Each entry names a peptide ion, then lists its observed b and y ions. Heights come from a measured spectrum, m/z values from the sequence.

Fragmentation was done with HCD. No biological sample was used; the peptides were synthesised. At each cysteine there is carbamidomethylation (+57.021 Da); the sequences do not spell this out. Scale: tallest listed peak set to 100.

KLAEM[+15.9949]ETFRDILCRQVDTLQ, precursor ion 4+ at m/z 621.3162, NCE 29
147.076 <100> y1+
242.186 <4> b2+
260.160 <6> y2+
313.223 <1> b3+
442.266 <1> b4+
619.298 <3> b10++
636.654 <2> b15+++
669.677 <5> b16+++
675.840 <3> b11++
703.362 <2> y6+
708.019 <31> b17+++
732.382 <5> b12++
741.701 <50> b18+++
779.396 <21> b19+++
859.463 <2> y7+
1061.525 <3> b17++
1112.048 <10> b18++

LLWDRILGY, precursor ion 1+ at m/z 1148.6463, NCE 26
528.282 <4> b4+
621.372 <100> y5+
684.383 <23> b5+
797.467 <11> b6+
910.551 <7> b7+
967.572 <19> b8+

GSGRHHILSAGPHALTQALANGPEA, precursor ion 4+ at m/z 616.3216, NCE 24
145.061 <1> b2+
316.150 <23> y3+
358.183 <2> b4+
373.172 <7> y4+
373.196 <4> b7++
460.241 <3> b14+++
487.215 <6> y5+
497.936 <3> b15+++
508.773 <2> b10++
531.618 <4> b16+++
558.252 <3> y6+
574.305 <18> b17+++
585.810 <3> b12++
597.984 <100> b18+++
635.678 <32> b19+++
654.339 <2> b13++
659.357 <16> b20+++
697.372 <6> b21+++
716.379 <32> b22+++
745.385 <2> b7+
746.400 <2> b15++
759.389 <4> y16++
796.924 <2> b16++
802.419 <3> y24+++
860.953 <9> b17++
896.472 <63> b18++
953.014 <16> b19++
988.532 <8> b20++

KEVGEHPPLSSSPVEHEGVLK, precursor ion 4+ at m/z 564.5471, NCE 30
147.113 <19> y1+
258.145 <2> b2+
260.197 <8> y2+
340.672 <9> b6++
341.698 <14> y6++
357.213 <1> b3+
359.265 <1> y3+
389.198 <3> b7++
406.219 <5> y7++
416.287 <7> y4+
437.725 <1> b8++
461.249 <1> y13+++
482.253 <1> b14+++
493.600 <7> y14+++
494.267 <7> b9++
504.280 <19> y9++
525.267 <1> b15+++
525.951 <100> y15+++
537.783 <2> b10++
543.277 <5> b5+
545.329 <10> y5+
547.796 <4> y10++
570.953 <3> b16+++
571.637 <3> y16+++
581.299 <4> b11++
591.312 <2> y11++
613.967 <4> b17+++
624.815 <20> b12++
632.974 <10> b18+++
633.658 <10> y18+++
634.828 <7> y12++
665.997 <11> b19+++
666.681 <23> y19+++
673.341 <2> b13++
680.336 <43> b6+
682.388 <15> y6+
691.370 <3> y13++
703.692 <7> b20+++
709.695 <14> y20+++
722.875 <4> b14++
739.896 <14> y14++
787.396 <3> b15++
788.422 <16> y15++
811.431 <13> y7+
855.926 <1> b16++
910.499 <3> y8+
920.447 <1> b17++
949.984 <1> y18++
998.492 <2> b19++
1007.552 <6> y9+
1094.584 <1> y10+
1181.616 <1> y11+
1268.648 <1> y12+

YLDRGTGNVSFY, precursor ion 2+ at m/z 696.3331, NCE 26
182.081 <27> y1+
277.155 <5> b2+
329.150 <70> y2+
392.182 <1> b3+
416.182 <13> y3+
439.212 <7> b8++
488.746 <12> b9++
500.746 <2> y9++
515.250 <7> y4+
532.262 <22> b10++
548.283 <4> b4+
605.304 <2> b5+
605.796 <10> b11++
706.352 <8> b6+
763.373 <4> b7+
787.362 <2> y7+
877.416 <30> b8+
976.485 <69> b9+
1000.485 <2> y9+
1063.517 <100> b10+
1115.512 <9> y10+
1210.585 <23> b11+
1228.596 <1> y11+

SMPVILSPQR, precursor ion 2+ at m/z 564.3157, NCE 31
175.119 <4> y1+
219.080 <8> b2+
316.133 <4> b3+
357.219 <1> y6++
400.230 <15> y3+
415.201 <5> b4+
455.279 <52> y8++
487.262 <45> y4+
520.800 <1> y9++
528.285 <2> b5+
600.346 <61> y5+
641.369 <1> b6+
713.430 <100> y6+
812.499 <23> y7+
909.552 <52> y8+

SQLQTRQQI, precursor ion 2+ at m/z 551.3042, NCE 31
132.102 <3> y1+
216.098 <100> b2+
260.160 <3> y2+
329.182 <14> b3+
387.217 <1> y6++
388.219 <1> y3+
421.728 <3> b7++
443.759 <3> y7++
457.241 <2> b4+
485.757 <2> b8++
544.320 <11> y4+
645.368 <46> y5+
714.389 <9> b6+
773.426 <70> y6+
842.448 <10> b7+
886.510 <94> y7+
970.506 <4> b8+

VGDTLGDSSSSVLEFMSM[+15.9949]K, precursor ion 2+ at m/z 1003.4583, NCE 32
147.113 <41> y1+
272.124 <54> b3+
373.172 <92> b4+
381.180 <100> y3+
486.256 <34> b5+
512.221 <32> y4+
659.289 <91> y5+
745.336 <33> b8+
788.332 <65> y6+
901.416 <50> y7+
1000.484 <44> y8+
1087.516 <44> y9+
1174.548 <36> y10+
1261.580 <65> y11+
1348.612 <46> y12+
1520.661 <97> y14+

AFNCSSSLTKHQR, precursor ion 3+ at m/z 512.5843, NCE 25
175.119 <2> y1+
219.113 <13> b2+
303.178 <1> y2+
333.156 <2> b3+
478.767 <3> y8++
522.283 <10> y9++
602.299 <27> y10++
659.320 <100> y11++
669.379 <1> y5+
732.854 <5> y12++